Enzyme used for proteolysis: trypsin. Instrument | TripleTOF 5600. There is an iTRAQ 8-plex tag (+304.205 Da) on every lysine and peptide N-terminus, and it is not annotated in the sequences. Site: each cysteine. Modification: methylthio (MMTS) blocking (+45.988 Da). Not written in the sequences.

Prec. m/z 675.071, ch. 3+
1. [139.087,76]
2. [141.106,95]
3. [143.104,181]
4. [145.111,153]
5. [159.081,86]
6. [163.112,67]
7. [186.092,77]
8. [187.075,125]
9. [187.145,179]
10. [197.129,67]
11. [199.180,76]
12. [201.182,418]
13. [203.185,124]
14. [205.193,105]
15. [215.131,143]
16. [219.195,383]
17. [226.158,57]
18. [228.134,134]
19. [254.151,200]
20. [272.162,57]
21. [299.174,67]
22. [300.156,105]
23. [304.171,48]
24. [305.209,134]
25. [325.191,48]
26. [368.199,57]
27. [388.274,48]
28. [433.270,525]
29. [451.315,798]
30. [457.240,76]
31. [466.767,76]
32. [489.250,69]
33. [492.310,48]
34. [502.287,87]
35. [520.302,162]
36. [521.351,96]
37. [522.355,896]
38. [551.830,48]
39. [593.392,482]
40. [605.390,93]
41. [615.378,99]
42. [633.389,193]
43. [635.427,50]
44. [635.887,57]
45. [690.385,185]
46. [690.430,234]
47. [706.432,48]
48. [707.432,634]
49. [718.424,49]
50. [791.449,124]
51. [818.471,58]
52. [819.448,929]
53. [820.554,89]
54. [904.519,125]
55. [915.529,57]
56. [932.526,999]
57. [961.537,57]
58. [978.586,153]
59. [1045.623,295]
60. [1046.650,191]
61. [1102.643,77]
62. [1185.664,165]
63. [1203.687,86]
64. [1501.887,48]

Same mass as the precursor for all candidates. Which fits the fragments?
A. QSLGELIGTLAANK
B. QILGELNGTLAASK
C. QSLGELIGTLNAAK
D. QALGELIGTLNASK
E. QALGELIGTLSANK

C

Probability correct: 99%
Fragment assignments:
  228.134 internal-LN
  254.151 internal-IGT-H2O
  272.162 internal-IGT
  300.156 internal-LGE
  305.209 intact tag
  433.270 b1+
  451.315 y1+
  492.310 a2+
  502.287 b2-H2O+
  520.302 b2+
  522.355 y2+
  593.392 y3+
  605.390 a3+
  615.378 b3-H2O+
  633.389 b3+
  707.432 y4+
  791.449 a5+
  819.448 b5+
  932.526 b6+
  978.586 y7+
  1045.623 b7+
  1102.643 b8+
  1185.664 b9-H2O+
  1203.687 b9+